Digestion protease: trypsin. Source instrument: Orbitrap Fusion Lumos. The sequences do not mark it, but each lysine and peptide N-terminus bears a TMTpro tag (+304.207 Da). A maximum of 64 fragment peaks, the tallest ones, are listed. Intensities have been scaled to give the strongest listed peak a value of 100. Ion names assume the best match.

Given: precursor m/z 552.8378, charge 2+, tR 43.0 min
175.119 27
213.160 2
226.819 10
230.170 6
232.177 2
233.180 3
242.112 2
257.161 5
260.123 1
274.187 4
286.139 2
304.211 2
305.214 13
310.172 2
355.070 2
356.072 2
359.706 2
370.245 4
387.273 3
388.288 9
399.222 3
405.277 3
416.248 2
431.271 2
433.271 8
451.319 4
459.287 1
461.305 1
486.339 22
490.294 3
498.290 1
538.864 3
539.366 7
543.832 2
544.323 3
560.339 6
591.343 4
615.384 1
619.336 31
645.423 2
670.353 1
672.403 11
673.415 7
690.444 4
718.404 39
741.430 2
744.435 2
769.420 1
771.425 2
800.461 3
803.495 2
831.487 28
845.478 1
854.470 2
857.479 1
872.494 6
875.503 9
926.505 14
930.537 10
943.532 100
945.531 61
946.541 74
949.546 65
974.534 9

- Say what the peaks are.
  y1 = 175.12; y2 = 274.19; y3 = 387.27; y4 = 486.34; y5 = 615.38; y6 = 672.40; b1 = 433.27; b2 = 490.29; b3 = 619.34; b4 = 718.40; b5 = 831.49; y2-NH3 = 257.16; y3-NH3 = 370.25; a1 = 405.28; a3 = 591.34; a5 = 803.50; precursor-H2O(2+) = 543.83; precursor-NH3(2+) = 544.32; int. GEV = 286.14; int. GEVL = 399.22; whole tag = 305.21

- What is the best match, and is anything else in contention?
  * QGEVLVR, very strong

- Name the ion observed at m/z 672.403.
  The peak at m/z 672.403 is y6: the last 6 residues (GEVLVR), charge 1+.

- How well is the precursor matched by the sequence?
  Since the calculated m/z is 552.8385, the error works out to -1.2 ppm.

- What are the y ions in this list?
  y1, y2, y3, y4, y5 and y6.